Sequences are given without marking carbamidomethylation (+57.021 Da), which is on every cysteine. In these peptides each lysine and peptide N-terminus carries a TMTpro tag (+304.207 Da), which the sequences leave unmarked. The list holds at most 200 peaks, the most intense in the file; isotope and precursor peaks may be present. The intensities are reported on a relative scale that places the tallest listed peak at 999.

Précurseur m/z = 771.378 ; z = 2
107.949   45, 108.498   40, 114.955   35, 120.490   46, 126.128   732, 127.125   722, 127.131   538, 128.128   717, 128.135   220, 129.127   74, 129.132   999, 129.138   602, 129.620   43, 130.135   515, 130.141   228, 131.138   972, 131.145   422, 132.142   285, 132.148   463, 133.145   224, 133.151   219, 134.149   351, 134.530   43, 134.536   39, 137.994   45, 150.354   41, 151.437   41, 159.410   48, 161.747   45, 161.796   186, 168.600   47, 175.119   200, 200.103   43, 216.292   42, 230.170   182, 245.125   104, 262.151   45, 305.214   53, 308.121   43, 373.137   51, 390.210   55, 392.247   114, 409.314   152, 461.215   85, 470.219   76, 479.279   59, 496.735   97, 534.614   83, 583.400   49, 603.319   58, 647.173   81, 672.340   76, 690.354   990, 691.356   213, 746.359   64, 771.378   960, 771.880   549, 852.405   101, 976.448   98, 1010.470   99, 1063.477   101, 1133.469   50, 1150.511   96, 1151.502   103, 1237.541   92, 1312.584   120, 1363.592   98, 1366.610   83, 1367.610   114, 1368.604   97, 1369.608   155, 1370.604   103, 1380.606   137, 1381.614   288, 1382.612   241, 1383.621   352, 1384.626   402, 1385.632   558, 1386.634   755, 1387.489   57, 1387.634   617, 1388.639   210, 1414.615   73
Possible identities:
- SSSGGGDSAAAGASR, 0.99
PTMs: only the fixed ones
Formula: C53[13C]7H101N19[15N]2O26
Intensity explained: 66%
Cleavages seen: 9 of 14
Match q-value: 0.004
Source protein: Glycine dehydrogenase (decarboxylating), mitochondrial (GLDC, P23378)
Location: 37-51
Observed mass: 1540.741 Da
Termini: one end was not made by the enzyme
Interpreted peaks: 126.128 -> reporter | 127.125 -> reporter | 127.131 -> reporter | 128.128 -> reporter | 128.135 -> reporter | 129.127 -> reporter | 129.132 -> reporter | 129.138 -> reporter | 130.135 -> reporter | 130.141 -> reporter | 131.138 -> reporter | 131.145 -> reporter | 132.142 -> reporter | 132.148 -> reporter | 133.145 -> reporter | 133.151 -> reporter | 134.149 -> reporter | 175.119 -> y1 | 200.103 -> int AAG | 245.125 -> y2-17 | 262.151 -> y2 | 305.214 -> cleaved tag | 390.210 -> y4 | 392.247 -> b1 | 479.279 -> b2 | 603.319 -> y7 | 672.340 -> y8-18 | 690.354 -> y8 | 691.356 -> y8 13C | 771.378 -> precursor(2+) | 771.880 -> precursor(2+) 13C | 852.405 -> b7 | 976.448 -> y12 | 1010.470 -> b9 | 1063.477 -> y13 | 1150.511 -> y14

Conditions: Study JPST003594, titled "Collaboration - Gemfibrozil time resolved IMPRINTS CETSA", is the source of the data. Origin (species): Homo sapiens. The sample: strain: PC3; fraction: 18. The digestion used trypsin. Spectra from Q Exactive, fragmentation method HCD.